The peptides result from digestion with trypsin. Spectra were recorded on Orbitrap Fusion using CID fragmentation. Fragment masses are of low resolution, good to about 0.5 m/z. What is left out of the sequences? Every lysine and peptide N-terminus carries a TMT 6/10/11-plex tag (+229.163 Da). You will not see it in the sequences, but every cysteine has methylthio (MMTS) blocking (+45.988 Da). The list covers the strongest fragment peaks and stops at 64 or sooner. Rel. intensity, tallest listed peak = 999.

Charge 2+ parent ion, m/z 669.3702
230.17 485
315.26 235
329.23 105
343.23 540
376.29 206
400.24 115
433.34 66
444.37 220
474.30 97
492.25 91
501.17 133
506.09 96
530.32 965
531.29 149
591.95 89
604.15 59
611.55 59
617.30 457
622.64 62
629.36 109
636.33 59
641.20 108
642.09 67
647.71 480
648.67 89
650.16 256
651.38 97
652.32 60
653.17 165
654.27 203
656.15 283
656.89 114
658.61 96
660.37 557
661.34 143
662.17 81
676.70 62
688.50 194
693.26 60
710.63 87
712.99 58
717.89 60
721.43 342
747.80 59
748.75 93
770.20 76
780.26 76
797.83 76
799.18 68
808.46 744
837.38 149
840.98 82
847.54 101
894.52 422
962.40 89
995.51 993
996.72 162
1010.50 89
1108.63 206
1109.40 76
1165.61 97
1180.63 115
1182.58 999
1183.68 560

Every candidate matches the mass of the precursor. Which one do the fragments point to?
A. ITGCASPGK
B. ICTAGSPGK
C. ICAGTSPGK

A - ITGCASPGK. In terms of matched b and y ions, the counts are 15 for A, 10 for B and 10 for C.

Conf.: 99%
Identified fragments:
376.29: y1
433.34: y2
530.32: y3
617.30: y4
688.50: y5
837.38: y6
894.52: y7
995.51: y8
343.23: b1
444.37: b2
501.17: b3
650.16: b4
721.43: b5
808.46: b6
962.40: b8
315.26: a1
693.26: a5
660.37: p-H2O²⁺
531.29: y3 13C